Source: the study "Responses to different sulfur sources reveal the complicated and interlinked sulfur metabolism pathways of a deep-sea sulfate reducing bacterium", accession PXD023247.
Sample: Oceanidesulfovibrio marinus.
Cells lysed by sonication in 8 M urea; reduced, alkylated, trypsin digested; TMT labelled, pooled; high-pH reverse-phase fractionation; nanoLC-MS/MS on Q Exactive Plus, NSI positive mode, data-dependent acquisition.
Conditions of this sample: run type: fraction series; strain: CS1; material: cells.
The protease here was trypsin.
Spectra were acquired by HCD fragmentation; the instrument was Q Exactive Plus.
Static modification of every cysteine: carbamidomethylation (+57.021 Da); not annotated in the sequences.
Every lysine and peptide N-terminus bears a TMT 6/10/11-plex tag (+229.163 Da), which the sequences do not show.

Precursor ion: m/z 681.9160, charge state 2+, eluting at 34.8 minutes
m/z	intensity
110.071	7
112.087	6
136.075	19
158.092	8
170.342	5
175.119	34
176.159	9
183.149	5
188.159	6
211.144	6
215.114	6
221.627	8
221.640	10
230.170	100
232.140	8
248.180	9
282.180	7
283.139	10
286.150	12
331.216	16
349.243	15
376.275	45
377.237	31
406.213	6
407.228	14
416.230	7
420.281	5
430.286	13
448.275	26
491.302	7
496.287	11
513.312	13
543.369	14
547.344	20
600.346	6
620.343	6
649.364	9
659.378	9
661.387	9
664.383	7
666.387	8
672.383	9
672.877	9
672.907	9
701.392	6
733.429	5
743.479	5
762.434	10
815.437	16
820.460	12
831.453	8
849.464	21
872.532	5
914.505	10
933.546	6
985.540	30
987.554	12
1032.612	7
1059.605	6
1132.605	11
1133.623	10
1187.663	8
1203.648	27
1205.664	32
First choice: TVLSIEDK (confidence 99%)
Chemical formula: C55[13C]8H109N11[15N]2O19; Error: +0.2 ppm; Backbone bonds with an ion: 7 of 7; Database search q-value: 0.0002; Neutral mass: 1361.817 Da
Annotation:
ion	m/z
intact tag	230.170
b1	331.216
y1	376.275
b2	430.286
y2	491.302
b3	543.369
y3	620.343
p-H2O 2+	672.907
y4	733.429
b5	743.479
y5	820.460
b6	872.532
y6	933.546
b7	987.554
y7	1032.612
Probably mixed in: FAVNTSPLAGR [z=2] - y1 175.119, y2 232.140, b2 448.275, y5 513.312, b3 547.344, y6 600.346, b4 661.387, y7 701.392, b5 762.434, y8 815.437, b6 849.464, y9 914.505, y10 985.540, b8 1059.605, b10 1187.663